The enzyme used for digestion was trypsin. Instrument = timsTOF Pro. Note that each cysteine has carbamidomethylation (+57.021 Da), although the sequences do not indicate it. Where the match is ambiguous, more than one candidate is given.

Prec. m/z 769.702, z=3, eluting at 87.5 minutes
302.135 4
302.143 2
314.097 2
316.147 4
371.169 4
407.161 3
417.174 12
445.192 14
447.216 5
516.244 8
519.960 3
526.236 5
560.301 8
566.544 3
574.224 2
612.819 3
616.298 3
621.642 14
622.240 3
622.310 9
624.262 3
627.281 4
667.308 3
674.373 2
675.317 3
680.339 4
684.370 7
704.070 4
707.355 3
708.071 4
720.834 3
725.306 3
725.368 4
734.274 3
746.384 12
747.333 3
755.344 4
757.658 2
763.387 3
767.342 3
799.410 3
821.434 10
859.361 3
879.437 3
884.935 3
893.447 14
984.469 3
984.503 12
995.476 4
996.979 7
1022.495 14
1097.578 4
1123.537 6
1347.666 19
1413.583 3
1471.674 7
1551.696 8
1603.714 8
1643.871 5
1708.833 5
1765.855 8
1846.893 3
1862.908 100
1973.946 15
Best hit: SDIEPGFDVSYIYHNFYLK - almost certain
PTMs: none; Elemental formula: C110H151N23O32; Share of listed intensity explained: 48%; Bonds covered: 8 of 18; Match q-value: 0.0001; Observed mass: 2306.084 Da
Fragment matches: 302.135 -> int. DVS, 316.147 -> b_3, 417.174 -> int. PGFD, 445.192 -> b_4, 516.244 -> int. PGFDV, 622.310 -> y_9-NH3²⁺, 684.370 -> y_5, 821.434 -> y_6, 1097.578 -> y_8, 1347.666 -> y_10, 1708.833 -> y_13, 1765.855 -> y_14, 1862.908 -> y_15, 1973.946 -> y_16-H2O
Probable second peptide in the scan: EGFGYLSPDDTTEFWLGNEK, 3+, precursor 769.02. Ions: 447.216 -> y_4, 560.301 -> y_5, 667.308 -> b_6, 746.384 -> y_6, 893.447 -> y_7, 1022.495 -> y_8, 1123.537 -> y_9, 1551.696 -> y_13